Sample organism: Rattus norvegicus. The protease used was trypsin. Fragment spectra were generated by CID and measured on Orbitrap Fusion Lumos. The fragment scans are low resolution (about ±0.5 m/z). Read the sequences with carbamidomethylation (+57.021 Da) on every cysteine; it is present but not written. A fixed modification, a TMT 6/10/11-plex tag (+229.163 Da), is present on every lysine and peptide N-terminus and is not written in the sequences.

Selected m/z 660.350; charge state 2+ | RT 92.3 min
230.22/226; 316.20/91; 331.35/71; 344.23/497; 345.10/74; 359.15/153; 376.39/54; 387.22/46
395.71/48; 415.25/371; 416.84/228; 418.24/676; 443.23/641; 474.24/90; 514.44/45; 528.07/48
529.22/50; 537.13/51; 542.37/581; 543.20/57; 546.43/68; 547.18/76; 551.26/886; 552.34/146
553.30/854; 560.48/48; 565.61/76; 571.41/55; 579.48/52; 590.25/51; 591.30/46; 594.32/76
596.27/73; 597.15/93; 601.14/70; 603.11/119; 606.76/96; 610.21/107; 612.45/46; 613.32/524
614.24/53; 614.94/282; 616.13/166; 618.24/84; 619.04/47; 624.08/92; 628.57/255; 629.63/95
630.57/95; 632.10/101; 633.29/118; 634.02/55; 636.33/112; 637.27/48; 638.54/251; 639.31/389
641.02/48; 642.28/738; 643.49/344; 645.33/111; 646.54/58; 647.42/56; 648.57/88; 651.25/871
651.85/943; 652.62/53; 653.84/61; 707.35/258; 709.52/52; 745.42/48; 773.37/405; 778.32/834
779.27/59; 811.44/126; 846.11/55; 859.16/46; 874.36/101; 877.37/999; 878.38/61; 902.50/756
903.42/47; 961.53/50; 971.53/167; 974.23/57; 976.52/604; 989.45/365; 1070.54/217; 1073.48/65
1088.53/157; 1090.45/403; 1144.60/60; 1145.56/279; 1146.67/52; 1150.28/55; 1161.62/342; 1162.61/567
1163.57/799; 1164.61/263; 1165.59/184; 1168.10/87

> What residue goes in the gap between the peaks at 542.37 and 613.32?
The difference is 70.95, which corresponds to alanine (A), residue mass 71.04.

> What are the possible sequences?
NVVACESVGR, probability 99%

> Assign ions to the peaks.
316.20 = a1 | 344.23 = b1 | 415.25 = a2 | 418.24 = y4 | 443.23 = b2 | 514.44 = a3 | 529.22 = y5-H2O | 542.37 = b3 | 543.20 = b3 iso1 | 547.18 = y5 | 596.27 = b4-NH3 | 613.32 = b4 | 614.24 = b4 iso1 | 651.25 = precursor-H2O^2+ | 707.35 = y6 | 745.42 = a5 | 773.37 = b5 | 778.32 = y7 | 779.27 = y7 iso1 | 877.37 = y8 | 878.38 = y8 iso1 | 902.50 = b6 | 903.42 = b6 iso1 | 971.53 = b7-H2O | 976.52 = y9 | 989.45 = b7 | 1070.54 = b8-H2O | 1088.53 = b8 | 1145.56 = b9 | 1146.67 = b9 iso1

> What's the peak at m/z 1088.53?
That's b8 at m/z 1088.53, in other words the first 8 residues (NVVACESV), charge 1+.

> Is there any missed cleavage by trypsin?
None present.

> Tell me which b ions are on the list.
b1, b2, b3, b4, b5, b6, b7, b8 and b9.